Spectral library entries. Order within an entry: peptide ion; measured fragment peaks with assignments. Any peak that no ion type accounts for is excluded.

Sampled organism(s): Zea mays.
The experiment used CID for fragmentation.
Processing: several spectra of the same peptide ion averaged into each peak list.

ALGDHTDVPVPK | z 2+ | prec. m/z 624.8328
[244.161,411] = y2
[494.223,206] = b5
[532.765,182] = y10^2+
[539.351,87] = y5
[589.303,171] = y11^2+
[595.277,106] = b6
[615.820,177] = prec-H2O^2+
[692.289,88] = b7-H2O
[710.305,420] = b7
[755.420,194] = y7
[781.370,132] = a8
[809.366,1000] = b8
[892.472,140] = y8
[906.418,191] = b9
[977.493,137] = a10
[1005.487,895] = b10
[1064.522,151] = y10
Chance of being right: 0.99

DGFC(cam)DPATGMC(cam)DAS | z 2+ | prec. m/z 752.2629
[452.152,389] = y4
[458.195,211] = internal PATGM
[464.124,564] = internal GMC(cam)D
[480.144,446] = b4
[565.171,342] = y5-H2O
[595.173,566] = b5
[640.201,535] = y6
[692.242,220] = b6
[723.224,255] = y7-H2O
[743.740,203] = prec-NH3^2+
[745.254,239] = b7-H2O
[763.258,1000] = b7
[846.297,283] = b8-H2O
[864.311,670] = b8
[909.324,805] = y9
[921.319,326] = b9
[1052.369,539] = b10
[1166.383,212] = y11-H2O
Chance of being right: 0.99